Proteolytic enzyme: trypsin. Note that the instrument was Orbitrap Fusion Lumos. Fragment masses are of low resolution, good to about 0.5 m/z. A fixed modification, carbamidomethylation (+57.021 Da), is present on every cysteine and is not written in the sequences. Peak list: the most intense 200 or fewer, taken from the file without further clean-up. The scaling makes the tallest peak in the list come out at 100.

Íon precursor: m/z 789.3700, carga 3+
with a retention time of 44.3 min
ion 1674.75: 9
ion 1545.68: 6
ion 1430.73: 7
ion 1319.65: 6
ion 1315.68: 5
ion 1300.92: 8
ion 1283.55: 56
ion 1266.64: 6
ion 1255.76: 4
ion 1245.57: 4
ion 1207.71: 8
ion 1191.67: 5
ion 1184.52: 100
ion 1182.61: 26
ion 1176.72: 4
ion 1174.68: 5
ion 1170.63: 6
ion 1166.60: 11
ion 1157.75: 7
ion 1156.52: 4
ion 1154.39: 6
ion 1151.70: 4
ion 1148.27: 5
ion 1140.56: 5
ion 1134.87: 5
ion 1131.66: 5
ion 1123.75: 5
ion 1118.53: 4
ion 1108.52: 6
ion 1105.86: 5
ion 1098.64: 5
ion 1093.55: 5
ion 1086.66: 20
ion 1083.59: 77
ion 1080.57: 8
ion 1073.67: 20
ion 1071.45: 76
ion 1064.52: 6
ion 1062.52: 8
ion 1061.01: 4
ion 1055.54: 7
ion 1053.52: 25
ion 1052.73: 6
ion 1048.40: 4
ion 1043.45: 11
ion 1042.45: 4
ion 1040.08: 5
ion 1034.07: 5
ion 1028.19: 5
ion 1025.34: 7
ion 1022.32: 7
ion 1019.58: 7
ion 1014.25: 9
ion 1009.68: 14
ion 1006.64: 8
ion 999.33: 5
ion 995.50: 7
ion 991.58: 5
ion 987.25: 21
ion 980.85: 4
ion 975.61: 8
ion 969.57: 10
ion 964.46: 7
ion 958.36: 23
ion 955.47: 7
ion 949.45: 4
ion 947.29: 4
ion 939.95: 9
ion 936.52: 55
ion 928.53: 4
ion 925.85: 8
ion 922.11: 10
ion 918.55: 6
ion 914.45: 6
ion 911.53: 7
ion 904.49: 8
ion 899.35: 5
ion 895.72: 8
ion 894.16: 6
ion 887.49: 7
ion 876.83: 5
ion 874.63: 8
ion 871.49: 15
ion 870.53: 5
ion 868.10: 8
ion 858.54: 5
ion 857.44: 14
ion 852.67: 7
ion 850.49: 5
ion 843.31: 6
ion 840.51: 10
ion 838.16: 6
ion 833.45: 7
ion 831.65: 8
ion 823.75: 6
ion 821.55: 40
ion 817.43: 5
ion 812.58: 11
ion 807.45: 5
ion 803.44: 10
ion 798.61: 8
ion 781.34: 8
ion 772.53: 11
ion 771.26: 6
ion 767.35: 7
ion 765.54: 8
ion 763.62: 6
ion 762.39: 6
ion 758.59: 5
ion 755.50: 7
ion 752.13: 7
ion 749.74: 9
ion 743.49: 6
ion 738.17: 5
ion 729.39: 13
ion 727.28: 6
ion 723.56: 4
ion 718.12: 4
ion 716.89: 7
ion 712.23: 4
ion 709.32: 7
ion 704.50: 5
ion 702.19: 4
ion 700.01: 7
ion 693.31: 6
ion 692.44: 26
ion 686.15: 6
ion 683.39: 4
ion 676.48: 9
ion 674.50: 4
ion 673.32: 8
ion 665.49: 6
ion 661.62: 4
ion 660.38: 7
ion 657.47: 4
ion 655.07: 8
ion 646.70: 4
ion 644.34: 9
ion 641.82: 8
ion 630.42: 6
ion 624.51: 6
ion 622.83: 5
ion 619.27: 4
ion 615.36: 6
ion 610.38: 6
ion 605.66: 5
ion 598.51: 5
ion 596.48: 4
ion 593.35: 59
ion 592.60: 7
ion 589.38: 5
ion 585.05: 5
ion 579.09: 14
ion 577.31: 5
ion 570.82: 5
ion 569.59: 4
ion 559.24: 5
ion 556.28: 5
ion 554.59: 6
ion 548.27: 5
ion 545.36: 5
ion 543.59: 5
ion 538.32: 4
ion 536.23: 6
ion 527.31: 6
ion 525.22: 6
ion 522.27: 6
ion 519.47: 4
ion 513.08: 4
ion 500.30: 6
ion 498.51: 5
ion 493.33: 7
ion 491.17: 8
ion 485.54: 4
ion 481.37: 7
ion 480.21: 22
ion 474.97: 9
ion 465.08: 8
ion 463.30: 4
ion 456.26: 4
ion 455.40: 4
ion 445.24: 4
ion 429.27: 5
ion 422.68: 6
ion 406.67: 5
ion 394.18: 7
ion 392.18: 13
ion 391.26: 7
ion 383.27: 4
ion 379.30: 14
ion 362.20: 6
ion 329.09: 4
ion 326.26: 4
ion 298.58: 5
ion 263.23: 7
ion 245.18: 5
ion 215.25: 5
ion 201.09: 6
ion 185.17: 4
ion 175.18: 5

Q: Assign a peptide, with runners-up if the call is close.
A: {"DLCDDHDSLLVFDEVITGFR": "99%"}

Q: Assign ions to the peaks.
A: 175.18 -> y1; 379.30 -> y3; 480.21 -> y4; 593.35 -> y5; 692.44 -> y6; 821.55 -> y7; 936.52 -> y8; 1083.59 -> y9; 1182.61 -> y10; 619.27 -> b5; 958.36 -> b8; 1071.45 -> b9; 1184.52 -> b10; 1283.55 -> b11; 1430.73 -> b12; 1545.68 -> b13; 1674.75 -> b14; 803.44 -> y7-H2O; 918.55 -> y8-H2O; 1053.52 -> b9-H2O; 1014.25 -> b18-H2O++; 1043.45 -> a9; 481.37 -> y4 isotope; 693.31 -> y6 isotope

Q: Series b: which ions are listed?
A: b5, b8, b9, b10, b11, b12, b13 and b14.

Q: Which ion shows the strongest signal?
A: m/z 1184.52 is b10: the first 10 residues (DLCDDHDSLL), charge 1+.

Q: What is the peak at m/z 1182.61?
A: m/z 1182.61 is assigned as y10, that is, the last 10 residues (VFDEVITGFR), charge 1+.